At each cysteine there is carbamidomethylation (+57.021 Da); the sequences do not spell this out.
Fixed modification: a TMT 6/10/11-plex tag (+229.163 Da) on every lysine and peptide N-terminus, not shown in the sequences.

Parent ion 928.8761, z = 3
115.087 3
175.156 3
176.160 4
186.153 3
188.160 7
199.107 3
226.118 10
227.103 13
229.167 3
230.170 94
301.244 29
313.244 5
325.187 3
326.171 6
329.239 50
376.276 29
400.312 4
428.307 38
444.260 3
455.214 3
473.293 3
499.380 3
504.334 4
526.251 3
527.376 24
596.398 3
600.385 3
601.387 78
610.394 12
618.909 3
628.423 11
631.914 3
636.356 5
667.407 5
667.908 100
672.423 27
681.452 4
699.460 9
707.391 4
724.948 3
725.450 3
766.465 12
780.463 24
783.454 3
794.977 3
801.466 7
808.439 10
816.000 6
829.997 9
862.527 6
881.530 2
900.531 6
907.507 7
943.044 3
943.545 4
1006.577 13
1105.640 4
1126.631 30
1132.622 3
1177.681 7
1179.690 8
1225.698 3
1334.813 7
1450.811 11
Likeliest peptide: VVVTAYKDPQVPEVEAPQK, almost certain
Modifications: only the fixed ones
Formula: C119[13C]12H213N26[15N]3O36
Calculated monoisotopic mass: 2783.6042 Da
Error: +0.8 ppm
Explained intensity: 85%
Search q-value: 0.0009
Residues whose order the peaks leave open: P9-Q10, P12-E13
Peak identities:
* 199.107 = PE-28 internal
* 226.118 = PQ internal
* 227.103 = PE internal
* 230.170 = cleaved tag
* 301.244 = a1
* 325.187 = PQV internal
* 326.171 = VPE internal
* 329.239 = b1
* 376.276 = y1
* 400.312 = a2
* 428.307 = b2
* 455.214 = PEVE internal
* 473.293 = KD internal
* 499.380 = a3
* 504.334 = y2
* 526.251 = PEVEA internal
* 527.376 = b3
* 601.387 = y3
* 610.394 = b7^2
* 628.423 = b4
* 636.356 = YKD internal
* 667.908 = b8^2
* 672.423 = y4
* 681.452 = b5-18
* 699.460 = b5
* 707.391 = AYKD internal
* 780.463 = b10^2
* 783.454 = y5-18
* 801.466 = y5
* 829.997 = b11^2
* 862.527 = b6
* 900.531 = y6
* 943.044 = b13^2
* 943.545 = b13^2 13C
* 1126.631 = y8
* 1132.622 = b17-17^2
* 1225.698 = y9
* 1334.813 = b8
* 1450.811 = y11

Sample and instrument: The sample was sourced from Mus musculus. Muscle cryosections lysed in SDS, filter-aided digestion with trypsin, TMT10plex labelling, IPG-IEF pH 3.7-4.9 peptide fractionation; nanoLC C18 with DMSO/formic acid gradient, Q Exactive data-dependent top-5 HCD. The sample: strain: C57BL/6 background; material: tibialis anterior muscle; health: mixed: healthy and Duchenne muscular dystrophy models; multiplexed genotypes: wild type, mdx, mdx52 (3 mice each); fraction: IEF fraction 66. For digestion, trypsin was used. MS instrument: Q Exactive | fragmentation: HCD.